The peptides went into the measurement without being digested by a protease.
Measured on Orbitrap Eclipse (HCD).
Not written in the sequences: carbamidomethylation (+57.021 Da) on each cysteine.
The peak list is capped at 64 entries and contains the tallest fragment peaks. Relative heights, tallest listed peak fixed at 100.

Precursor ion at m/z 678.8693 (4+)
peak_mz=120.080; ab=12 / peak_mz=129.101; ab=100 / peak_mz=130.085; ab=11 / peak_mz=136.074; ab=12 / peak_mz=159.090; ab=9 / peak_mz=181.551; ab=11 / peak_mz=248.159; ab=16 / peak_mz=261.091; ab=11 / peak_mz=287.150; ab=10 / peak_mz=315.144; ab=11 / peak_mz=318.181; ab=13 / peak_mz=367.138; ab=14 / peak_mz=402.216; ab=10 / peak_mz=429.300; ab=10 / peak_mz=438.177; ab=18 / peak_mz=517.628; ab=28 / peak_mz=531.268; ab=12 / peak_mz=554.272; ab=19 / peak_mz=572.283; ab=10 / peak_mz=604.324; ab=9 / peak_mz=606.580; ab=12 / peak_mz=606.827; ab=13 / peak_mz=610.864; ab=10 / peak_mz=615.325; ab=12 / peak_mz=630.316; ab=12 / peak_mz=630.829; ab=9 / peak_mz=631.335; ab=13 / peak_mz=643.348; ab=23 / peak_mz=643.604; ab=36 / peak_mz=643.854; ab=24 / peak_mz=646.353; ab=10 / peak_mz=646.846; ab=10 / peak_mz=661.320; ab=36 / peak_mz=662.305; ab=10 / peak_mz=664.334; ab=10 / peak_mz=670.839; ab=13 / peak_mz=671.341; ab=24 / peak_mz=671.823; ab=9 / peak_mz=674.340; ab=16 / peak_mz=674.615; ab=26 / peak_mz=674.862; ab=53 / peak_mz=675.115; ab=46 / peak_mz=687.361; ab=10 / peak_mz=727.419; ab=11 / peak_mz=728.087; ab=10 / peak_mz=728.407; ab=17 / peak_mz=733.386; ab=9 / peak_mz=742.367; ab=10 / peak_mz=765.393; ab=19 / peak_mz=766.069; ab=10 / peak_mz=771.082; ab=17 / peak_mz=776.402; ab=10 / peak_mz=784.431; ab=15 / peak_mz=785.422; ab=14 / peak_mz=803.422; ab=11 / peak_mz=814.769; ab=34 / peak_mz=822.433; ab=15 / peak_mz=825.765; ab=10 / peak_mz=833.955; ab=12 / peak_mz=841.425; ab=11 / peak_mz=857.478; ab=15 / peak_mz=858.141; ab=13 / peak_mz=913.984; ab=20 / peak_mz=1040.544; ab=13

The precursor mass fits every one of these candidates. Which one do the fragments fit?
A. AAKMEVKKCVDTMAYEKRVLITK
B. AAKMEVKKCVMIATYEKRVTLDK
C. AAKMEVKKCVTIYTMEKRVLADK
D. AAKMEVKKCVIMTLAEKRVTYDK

A; AAKMEVKKCVDTMAYEKRVLITK. Count of matched b and y ions: 15 for A, 10 for B, 11 for C and 10 for D.

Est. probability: 0.99
Annotation:
y2 248.159
y7^2 429.300
y10^2 610.864
y13^2 784.431
y14^2 833.955
y15^2 913.984
y18^3 728.087
y19^3 771.082
y20^3 814.769
y21^3 857.478
y21^4 643.348
b4 402.216
b5 531.268
b6 630.316
b11^2 630.829
b21^3 822.433
y1-H2O 129.101
y1-NH3 130.085
p-NH3^4 674.615
imm(Y) 136.074
b11^2 13C 631.335
y21^4 13C 643.604
y21^4 13C2 643.854
p-NH3^4 13C 674.862
p-NH3^4 13C2 675.115